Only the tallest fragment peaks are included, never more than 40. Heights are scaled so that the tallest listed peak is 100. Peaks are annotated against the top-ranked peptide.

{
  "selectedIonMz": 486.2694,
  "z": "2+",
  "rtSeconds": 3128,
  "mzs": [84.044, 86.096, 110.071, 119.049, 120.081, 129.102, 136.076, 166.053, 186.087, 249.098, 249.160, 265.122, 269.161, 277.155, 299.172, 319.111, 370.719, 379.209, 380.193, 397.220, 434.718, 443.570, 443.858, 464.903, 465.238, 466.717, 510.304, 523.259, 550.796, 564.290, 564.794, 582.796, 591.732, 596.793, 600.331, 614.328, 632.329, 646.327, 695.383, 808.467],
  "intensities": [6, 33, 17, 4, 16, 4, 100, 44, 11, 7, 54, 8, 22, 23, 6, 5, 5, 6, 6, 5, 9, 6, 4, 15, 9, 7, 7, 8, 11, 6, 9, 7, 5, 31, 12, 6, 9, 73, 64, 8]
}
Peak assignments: 269.161: y2; 397.220: y3; 510.304: y4; 695.383: y6; 808.467: y7; 277.155: b2; 379.209: y3-H2O; 380.193: y3-NH3; 249.160: a2; 186.087: int. GQ; 299.172: int. LGQ; 84.044: imm. Q-NH3; 86.096: imm. L/I; 110.071: imm. H; 136.076: imm. Y
Possible identities: {"YLGQIQHI": "secure"}
Elemental formula: C45H70N12O12 | Theoretical neutral mass: 970.5236 Da | Precursor error: +0.6 ppm | Cleavages seen: 5 of 7 | From protein: Thymidylate synthase (TYMS, P04818) | Taxon: Homo sapiens

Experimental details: organism=Homo sapiens. Experimental condition: run type: fraction series; strain: SK-N-MC expressing HLA-A*02:01; material: cells; health: Ewing sarcoma; treatment: interferon gamma; dose: 100 IU/mL; time: 24 h; extract: HLA class I peptides (bb7.2 immunoprecipitation); fraction: 9. No protease step here; the peptides were measured undigested. The instrument in this experiment was Orbitrap Fusion; ions were fragmented by HCD.